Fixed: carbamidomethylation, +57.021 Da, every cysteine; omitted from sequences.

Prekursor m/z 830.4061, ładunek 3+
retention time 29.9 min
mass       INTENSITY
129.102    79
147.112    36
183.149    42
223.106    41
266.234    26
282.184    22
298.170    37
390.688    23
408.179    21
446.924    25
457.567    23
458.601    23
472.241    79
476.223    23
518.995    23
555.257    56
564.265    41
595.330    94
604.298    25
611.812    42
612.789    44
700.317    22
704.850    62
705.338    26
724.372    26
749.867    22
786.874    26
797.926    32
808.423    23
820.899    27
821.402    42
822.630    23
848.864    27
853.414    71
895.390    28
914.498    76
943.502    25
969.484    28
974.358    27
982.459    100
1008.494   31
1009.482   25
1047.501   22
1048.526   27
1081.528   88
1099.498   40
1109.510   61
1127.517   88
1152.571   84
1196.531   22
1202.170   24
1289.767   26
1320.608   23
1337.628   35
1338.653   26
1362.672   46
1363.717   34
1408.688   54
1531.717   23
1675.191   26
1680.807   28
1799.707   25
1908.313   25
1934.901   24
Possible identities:
- PLDRPECTASPIAVEEEPHSVR	90%
Modifications: only the fixed ones | Theoretical neutral mass: 2488.2016 Da | Mass error: -2.1 ppm | Explained intensity: 43% | Backbone bonds with an ion: 8 of 21 | Measured neutral mass: 2488.196 Da | Order not shown by the fragments: P1-S10, P18-R22
Peak identities: y5 (595.330); y5++ (298.170); y6 (724.372); y7 (853.414); y8 (982.459); y9 (1081.528); y10 (1152.571); b10 (1127.517); b10++ (564.265); b11++ (612.789); b13 (1408.688); b13++ (704.850); b8-H2O++ (476.223); b10-H2O (1109.510); b10-H2O++ (555.257); b12-NH3 (1320.608); b20-H2O++ (1099.498); a2 (183.149); int(PIA) (282.184)

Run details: Recorded for this sample: run type: standard. Precursor fragmentation: HCD. The sample consists of synthetic peptides.